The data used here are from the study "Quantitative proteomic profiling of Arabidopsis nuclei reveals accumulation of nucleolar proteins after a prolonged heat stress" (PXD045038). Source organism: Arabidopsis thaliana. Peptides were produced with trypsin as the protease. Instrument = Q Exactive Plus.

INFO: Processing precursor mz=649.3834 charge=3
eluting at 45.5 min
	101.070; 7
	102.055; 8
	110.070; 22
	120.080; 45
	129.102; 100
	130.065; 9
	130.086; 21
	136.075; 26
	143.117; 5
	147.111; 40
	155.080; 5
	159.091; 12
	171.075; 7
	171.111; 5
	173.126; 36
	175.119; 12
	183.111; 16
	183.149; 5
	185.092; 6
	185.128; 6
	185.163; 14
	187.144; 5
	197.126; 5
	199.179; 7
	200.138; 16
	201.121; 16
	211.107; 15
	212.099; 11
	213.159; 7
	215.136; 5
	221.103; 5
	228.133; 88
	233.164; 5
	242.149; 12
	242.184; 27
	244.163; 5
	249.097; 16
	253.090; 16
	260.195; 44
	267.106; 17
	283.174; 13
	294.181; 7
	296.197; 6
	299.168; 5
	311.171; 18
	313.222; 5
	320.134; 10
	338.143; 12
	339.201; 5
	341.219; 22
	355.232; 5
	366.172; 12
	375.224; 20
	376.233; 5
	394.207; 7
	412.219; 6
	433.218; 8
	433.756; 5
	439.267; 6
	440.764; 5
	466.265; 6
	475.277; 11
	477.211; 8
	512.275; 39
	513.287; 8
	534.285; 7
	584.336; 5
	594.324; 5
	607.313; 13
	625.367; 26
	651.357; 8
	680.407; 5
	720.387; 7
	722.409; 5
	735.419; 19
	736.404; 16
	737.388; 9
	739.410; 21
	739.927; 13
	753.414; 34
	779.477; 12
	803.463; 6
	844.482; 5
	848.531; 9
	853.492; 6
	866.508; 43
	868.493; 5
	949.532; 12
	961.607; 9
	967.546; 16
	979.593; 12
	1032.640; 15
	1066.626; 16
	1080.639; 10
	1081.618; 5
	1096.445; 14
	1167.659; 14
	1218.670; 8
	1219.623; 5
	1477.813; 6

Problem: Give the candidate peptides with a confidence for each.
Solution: LNLKPGGVTSLLQIHDLK
Confidence in the match: 0.99

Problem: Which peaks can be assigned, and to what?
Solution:
- 101.070: immonium Q
- 110.070: immonium H
- 129.102: y1-H2O
- 130.086: y1-NH3
- 147.111: y1
- 155.080: int PG
- 173.126: int VT-CO
- 183.111: int VT-H2O
- 200.138: a2
- 201.121: int VT
- 211.107: b2-NH3
- 228.133: b2
- 242.149: int LQ
- 242.184: y2-H2O
- 253.090: int HD
- 260.195: y2
- 283.174: int KPG
- 311.171: int PGGV
- 313.222: a3
- 341.219: b3
- 355.232: int LLQ
- 375.224: y3
- 412.219: int PGGVT
- 433.756: y7 2+
- 440.764: b9 2+
- 475.277: b10-H2O 2+
- 512.275: y4
- 584.336: y10 2+
- 625.367: y5
- 680.407: b7
- 735.419: y6-H2O
- 736.404: y6-NH3
- 739.410: y14 2+
- 753.414: y6
- 779.477: b8
- 803.463: y15 2+
- 866.508: y7
- 949.532: b10-H2O
- 967.546: b10
- 979.593: y8
- 1066.626: y9
- 1080.639: b11
- 1167.659: y10
- 1477.813: y14

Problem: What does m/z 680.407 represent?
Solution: m/z 680.407 is labelled b7, which refers to the first 7 residues (LNLKPGG), charge 1+.